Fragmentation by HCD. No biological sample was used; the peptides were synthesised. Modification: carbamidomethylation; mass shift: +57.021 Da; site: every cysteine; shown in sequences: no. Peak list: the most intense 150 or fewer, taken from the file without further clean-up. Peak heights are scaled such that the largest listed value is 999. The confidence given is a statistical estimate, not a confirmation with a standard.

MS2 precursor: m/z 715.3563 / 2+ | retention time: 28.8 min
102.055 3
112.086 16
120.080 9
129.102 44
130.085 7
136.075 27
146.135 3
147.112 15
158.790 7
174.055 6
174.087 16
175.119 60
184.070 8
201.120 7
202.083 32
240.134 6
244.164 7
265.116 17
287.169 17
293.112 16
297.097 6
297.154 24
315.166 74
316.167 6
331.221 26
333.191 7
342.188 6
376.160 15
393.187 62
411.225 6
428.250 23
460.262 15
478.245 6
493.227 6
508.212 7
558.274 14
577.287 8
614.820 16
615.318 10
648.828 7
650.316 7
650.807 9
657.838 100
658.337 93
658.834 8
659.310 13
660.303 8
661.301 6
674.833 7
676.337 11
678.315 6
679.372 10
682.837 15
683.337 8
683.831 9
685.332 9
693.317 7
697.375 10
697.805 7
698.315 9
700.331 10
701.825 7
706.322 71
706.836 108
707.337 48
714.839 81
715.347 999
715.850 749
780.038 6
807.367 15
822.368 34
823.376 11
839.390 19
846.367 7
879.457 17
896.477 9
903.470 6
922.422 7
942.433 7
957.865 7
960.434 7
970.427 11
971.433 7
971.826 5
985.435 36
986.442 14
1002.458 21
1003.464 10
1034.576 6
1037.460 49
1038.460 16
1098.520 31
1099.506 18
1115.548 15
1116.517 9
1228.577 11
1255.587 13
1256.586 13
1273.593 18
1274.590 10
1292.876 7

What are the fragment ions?
175.119: y1 +R
331.221: y2 +R
460.262: y3 +E
676.337: y5 +SE
839.390: y6 +Y
1002.458: y7 +Y
1115.548: y8 +L
558.274: y8++
614.820: y9++ +L
202.083: b2 +NS
315.166: b3 +L
428.250: b4 +L
1099.506: b9
1255.587: b10 +R
659.310: y5-NH3
822.368: y6-NH3
985.435: y7-NH3
493.227: y7-NH3++
1098.520: y8-NH3
184.070: b2-H2O
297.154: b3-H2O
411.225: b4-NH3
174.087: a2
287.169: a3
706.836: parent-NH3++
102.055: E immonium
112.086: R-NH3 immonium
136.075: Y immonium
316.167: b3 iso1
615.318: y9++ iso1
707.337: parent-NH3++ iso1
823.376: y6-NH3 iso1
986.442: y7-NH3 iso1
1003.464: y7 iso1
1256.586: b10 iso1

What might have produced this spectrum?
NSLLYYSEERR [high, 99%]